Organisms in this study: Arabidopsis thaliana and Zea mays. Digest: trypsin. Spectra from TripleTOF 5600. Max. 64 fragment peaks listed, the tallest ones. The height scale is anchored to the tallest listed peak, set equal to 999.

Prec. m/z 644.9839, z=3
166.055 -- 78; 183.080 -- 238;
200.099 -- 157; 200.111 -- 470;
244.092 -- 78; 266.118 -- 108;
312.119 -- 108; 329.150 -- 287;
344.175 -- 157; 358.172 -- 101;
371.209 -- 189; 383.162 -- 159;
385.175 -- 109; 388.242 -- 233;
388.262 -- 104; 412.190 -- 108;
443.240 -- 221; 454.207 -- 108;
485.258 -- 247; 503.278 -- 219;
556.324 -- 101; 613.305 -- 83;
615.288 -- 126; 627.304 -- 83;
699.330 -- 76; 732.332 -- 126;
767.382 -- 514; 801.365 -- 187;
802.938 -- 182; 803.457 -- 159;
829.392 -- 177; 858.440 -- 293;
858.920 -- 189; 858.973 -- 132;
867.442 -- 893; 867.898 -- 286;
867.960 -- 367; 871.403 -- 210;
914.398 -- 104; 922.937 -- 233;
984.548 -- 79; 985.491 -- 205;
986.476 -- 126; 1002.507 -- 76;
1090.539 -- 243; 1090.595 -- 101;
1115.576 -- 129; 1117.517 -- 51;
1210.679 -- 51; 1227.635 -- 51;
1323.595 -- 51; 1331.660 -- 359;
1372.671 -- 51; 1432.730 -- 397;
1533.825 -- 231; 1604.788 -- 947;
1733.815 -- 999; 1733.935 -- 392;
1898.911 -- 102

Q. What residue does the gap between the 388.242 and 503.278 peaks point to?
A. That is a gap of 115.036, so it matches aspartate (D) (residue mass 115.027).

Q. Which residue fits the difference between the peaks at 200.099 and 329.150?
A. Delta = 129.051; match: glutamate (E) (residue mass 129.043).

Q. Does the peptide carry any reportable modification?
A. No modification to report.

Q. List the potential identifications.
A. {"AQEATTSEILAAEDDRGR": "almost certain"}

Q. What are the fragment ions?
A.
m/z 388.242: y(3)+
m/z 503.278: y(4)+
m/z 1002.507: y(9)+
m/z 1331.660: y(12)+
m/z 1432.730: y(13)+
m/z 767.382: y(14)++
m/z 1604.788: y(15)+
m/z 1733.815: y(16)+
m/z 867.442: y(16)++
m/z 200.099: b(2)+
m/z 329.150: b(3)+
m/z 1115.576: b(11)+
m/z 371.209: y(3)-NH3+
m/z 485.258: y(4)-H2O+
m/z 801.365: y(7)-NH3+
m/z 871.403: y(8)-H2O+
m/z 985.491: y(9)-NH3+
m/z 1227.635: y(11)-NH3+
m/z 858.440: y(16)-H2O++
m/z 858.920: y(16)-NH3++
m/z 922.937: y(17)-NH3++
m/z 183.080: b(2)-NH3+
m/z 312.119: b(3)-NH3+
m/z 383.162: b(4)-NH3+
m/z 914.398: b(9)-NH3+